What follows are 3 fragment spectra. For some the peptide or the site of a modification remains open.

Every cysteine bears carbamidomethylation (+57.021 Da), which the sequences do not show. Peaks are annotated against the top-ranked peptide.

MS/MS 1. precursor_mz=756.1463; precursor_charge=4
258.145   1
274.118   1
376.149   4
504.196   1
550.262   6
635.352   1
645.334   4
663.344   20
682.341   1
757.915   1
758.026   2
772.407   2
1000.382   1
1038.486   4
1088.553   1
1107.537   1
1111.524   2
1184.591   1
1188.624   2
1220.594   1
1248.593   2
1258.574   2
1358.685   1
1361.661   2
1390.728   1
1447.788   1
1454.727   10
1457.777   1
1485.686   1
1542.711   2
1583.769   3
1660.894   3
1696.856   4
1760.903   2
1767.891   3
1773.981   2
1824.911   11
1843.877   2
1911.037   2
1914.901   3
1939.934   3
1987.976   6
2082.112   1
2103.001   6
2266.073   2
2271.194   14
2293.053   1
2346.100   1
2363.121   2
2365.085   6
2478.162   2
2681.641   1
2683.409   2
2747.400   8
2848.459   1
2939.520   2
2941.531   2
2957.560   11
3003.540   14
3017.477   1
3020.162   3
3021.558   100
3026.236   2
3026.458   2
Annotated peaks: 1660.894 is y15; 1773.981 is y16 +I; 1911.037 is y17 +H; 1111.524 is b10; 1248.593 is b11 +H; 1361.661 is b12 +I; 2747.400 is b25; 258.145 is y2-NH3; 2848.459 is y26-NH3; 1184.591 is b11-CH4SO; 2683.409 is b25-CH4SO; 1220.594 is a11; 3021.558 is parent
Match: RPVM(+15.99)SNHTATHILNFALRSVLGEADQK (possible)

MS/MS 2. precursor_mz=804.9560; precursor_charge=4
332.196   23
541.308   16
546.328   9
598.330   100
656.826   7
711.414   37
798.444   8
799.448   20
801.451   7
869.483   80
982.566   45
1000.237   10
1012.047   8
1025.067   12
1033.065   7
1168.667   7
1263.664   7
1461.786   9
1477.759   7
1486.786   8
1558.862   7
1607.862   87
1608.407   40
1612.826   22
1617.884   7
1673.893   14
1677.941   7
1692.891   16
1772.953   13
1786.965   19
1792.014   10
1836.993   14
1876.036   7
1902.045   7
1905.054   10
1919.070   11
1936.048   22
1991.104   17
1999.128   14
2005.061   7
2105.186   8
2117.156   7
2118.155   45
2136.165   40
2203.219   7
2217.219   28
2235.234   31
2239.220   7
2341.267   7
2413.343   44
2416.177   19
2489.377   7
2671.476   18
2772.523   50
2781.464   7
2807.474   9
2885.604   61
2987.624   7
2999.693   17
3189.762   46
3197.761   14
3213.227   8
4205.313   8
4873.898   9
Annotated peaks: 541.308 is y5; 598.330 is y6 +G; 711.414 is y7 +L; 798.444 is y8 +S; 869.483 is y9 +A; 982.566 is y10 +L; 1168.667 is y12 +SV; 2671.476 is y25; 2772.523 is y26 +T; 2885.604 is y27 +I; 1000.237 is y28+++ +I; 332.196 is b3 +AFI; 546.328 is b5 +IT; 1836.993 is b16; 1936.048 is b17 +V; 1025.067 is b18++ +L; 2136.165 is b19 +S; 2235.234 is b20 +V; 2118.155 is b19-H2O; 2217.219 is b20-H2O; 2489.377 is b23-NH3
Match: AFIITGQTYTRKVDIEVLSVLASLGASVHK (probable)
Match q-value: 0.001 | Order not fixed by the main ion series: A1-F2, G6-E16, A26-K30

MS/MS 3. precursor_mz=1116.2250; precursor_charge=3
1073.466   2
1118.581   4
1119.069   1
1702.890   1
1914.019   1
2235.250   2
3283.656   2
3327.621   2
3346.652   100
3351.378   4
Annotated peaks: 1073.466 is y9; 1914.019 is b16; 3346.652 is parent
Match: WQNNLLPSRQFGFIVLTTSAGIM(+15.99)DHEEAR (possible)

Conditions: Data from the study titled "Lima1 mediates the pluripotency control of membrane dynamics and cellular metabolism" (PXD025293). Sample species: Mus musculus. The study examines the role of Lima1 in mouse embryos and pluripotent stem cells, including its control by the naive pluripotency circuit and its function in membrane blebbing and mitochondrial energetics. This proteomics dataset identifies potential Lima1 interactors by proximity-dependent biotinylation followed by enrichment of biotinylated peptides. Digested with trypsin. The spectra were recorded on timsTOF Pro. Processing: isotope clusters collapsed and converted to charge 1; other peaks left as measured.